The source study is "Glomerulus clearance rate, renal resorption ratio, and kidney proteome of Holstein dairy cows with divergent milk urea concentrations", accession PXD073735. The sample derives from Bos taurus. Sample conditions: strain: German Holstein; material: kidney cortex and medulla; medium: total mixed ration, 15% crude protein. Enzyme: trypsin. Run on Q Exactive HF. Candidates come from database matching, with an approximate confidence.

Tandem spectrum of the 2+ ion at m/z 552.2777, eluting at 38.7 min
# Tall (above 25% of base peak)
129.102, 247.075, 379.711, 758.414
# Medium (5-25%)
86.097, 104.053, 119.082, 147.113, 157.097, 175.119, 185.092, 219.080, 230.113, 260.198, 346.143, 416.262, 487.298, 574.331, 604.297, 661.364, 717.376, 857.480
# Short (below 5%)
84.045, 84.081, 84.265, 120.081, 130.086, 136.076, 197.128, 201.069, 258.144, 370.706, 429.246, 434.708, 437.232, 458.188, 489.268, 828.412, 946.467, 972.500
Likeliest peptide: MDVPSSAAAVR
Conf.: very high
Alternative assignments: nothing close
PTMs: none
Theoretical neutral mass: 1102.5441 Da
Error: -2.9 ppm
Backbone bonds with an ion: 8 of 10
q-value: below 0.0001
Measured neutral mass: 1102.541 Da
Order taken from the database: A8-V10
Interpreted peaks: 104.053 [imm(M)], 157.097 [int PS-28], 175.119 [y1], 185.092 [int PS], 197.128 [int VP], 219.080 [a2], 230.113 [int SAA], 247.075 [b2], 346.143 [b3], 370.706 [y8-18^2+], 379.711 [y8^2+], 416.262 [y4], 429.246 [y9^2+], 487.298 [y5], 574.331 [y6], 661.364 [y7], 758.414 [y8], 857.480 [y9], 972.500 [y10]